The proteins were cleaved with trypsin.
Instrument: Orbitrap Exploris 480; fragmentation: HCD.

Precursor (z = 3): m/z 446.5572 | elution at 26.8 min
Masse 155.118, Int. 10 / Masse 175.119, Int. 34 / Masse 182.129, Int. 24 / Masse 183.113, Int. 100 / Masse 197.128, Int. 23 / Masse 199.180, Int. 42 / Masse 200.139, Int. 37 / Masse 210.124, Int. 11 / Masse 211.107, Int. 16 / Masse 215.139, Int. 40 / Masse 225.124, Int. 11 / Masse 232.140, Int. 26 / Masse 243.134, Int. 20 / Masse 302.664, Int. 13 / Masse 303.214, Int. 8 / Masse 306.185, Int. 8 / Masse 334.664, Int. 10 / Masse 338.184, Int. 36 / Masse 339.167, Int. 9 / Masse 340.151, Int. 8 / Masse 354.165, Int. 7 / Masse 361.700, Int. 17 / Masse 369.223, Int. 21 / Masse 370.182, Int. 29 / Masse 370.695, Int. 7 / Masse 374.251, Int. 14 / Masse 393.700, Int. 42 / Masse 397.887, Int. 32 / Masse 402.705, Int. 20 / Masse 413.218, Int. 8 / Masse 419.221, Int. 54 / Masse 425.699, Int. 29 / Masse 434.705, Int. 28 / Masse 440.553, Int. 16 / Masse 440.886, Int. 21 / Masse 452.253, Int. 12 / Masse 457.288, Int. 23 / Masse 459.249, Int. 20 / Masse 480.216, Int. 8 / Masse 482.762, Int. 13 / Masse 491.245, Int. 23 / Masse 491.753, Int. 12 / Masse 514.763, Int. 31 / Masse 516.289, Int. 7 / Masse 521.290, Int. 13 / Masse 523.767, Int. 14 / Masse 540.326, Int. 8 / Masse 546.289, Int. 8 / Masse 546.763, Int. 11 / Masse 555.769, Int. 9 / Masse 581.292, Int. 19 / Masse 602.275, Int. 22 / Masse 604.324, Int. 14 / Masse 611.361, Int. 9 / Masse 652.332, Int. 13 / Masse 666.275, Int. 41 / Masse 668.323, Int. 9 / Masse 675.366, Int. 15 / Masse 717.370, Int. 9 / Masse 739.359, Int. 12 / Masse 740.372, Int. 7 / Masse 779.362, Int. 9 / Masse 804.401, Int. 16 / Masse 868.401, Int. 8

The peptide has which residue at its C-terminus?
Arginine (R)

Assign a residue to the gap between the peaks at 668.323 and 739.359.
The gap amounts to 71.036; the matching residue is alanine (A) at residue mass 71.037.

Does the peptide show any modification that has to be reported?
The answer is yes: oxidation on M7 and oxidation on M8.

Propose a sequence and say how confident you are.
QVELEAM[Oxidation]M[Oxidation]AKR
Conf.: almost certain

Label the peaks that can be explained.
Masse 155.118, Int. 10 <unknown> / Masse 175.119, Int. 34 <y1> / Masse 182.129, Int. 24 <unknown> / Masse 183.113, Int. 100 <unknown> / Masse 197.128, Int. 23 <unknown> / Masse 199.180, Int. 42 <unknown> / Masse 200.139, Int. 37 <a2> / Masse 210.124, Int. 11 <b2-H2O> / Masse 211.107, Int. 16 <b2-NH3> / Masse 215.139, Int. 40 <unknown> / Masse 225.124, Int. 11 <unknown> / Masse 232.140, Int. 26 <unknown> / Masse 243.134, Int. 20 <unknown> / Masse 302.664, Int. 13 <y5-CH4SO²⁺> / Masse 303.214, Int. 8 <y2> / Masse 306.185, Int. 8 <unknown> / Masse 334.664, Int. 10 <y5²⁺> / Masse 338.184, Int. 36 <y6-CH4SO²⁺> / Masse 339.167, Int. 9 <b3-H2O> / Masse 340.151, Int. 8 <b3-NH3> / Masse 354.165, Int. 7 <unknown> / Masse 361.700, Int. 17 <unknown> / Masse 369.223, Int. 21 <unknown> / Masse 370.182, Int. 29 <y6²⁺> / Masse 370.695, Int. 7 <unknown> / Masse 374.251, Int. 14 <y3> / Masse 393.700, Int. 42 <unknown> / Masse 397.887, Int. 32 <unknown> / Masse 402.705, Int. 20 <y7-CH4SO²⁺> / Masse 413.218, Int. 8 <unknown> / Masse 419.221, Int. 54 <unknown> / Masse 425.699, Int. 29 <y7-H2O²⁺> / Masse 434.705, Int. 28 <y7²⁺> / Masse 440.553, Int. 16 <prec-H2O³⁺> / Masse 440.886, Int. 21 <prec-NH3³⁺> / Masse 452.253, Int. 12 <b4-H2O> / Masse 457.288, Int. 23 <y4-CH4SO> / Masse 459.249, Int. 20 <y8-CH4SO²⁺> / Masse 480.216, Int. 8 <unknown> / Masse 482.762, Int. 13 <unknown> / Masse 491.245, Int. 23 <y8²⁺> / Masse 491.753, Int. 12 <unknown> / Masse 514.763, Int. 31 <unknown> / Masse 516.289, Int. 7 <unknown> / Masse 521.290, Int. 13 <y4> / Masse 523.767, Int. 14 <y9-CH4SO²⁺> / Masse 540.326, Int. 8 <unknown> / Masse 546.289, Int. 8 <unknown> / Masse 546.763, Int. 11 <y9-H2O²⁺> / Masse 555.769, Int. 9 <y9²⁺> / Masse 581.292, Int. 19 <b5-H2O> / Masse 602.275, Int. 22 <unknown> / Masse 604.324, Int. 14 <y5-CH4SO> / Masse 611.361, Int. 9 <unknown> / Masse 652.332, Int. 13 <b6-H2O> / Masse 666.275, Int. 41 <unknown> / Masse 668.323, Int. 9 <y5> / Masse 675.366, Int. 15 <unknown> / Masse 717.370, Int. 9 <unknown> / Masse 739.359, Int. 12 <y6> / Masse 740.372, Int. 7 <unknown> / Masse 779.362, Int. 9 <unknown> / Masse 804.401, Int. 16 <y7-CH4SO> / Masse 868.401, Int. 8 <y7>

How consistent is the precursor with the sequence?
theoretical_mz=446.5566; error=+1.4 ppm.

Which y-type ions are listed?
y1, y2, y3, y4, y5, y6, y7, y8 and y9.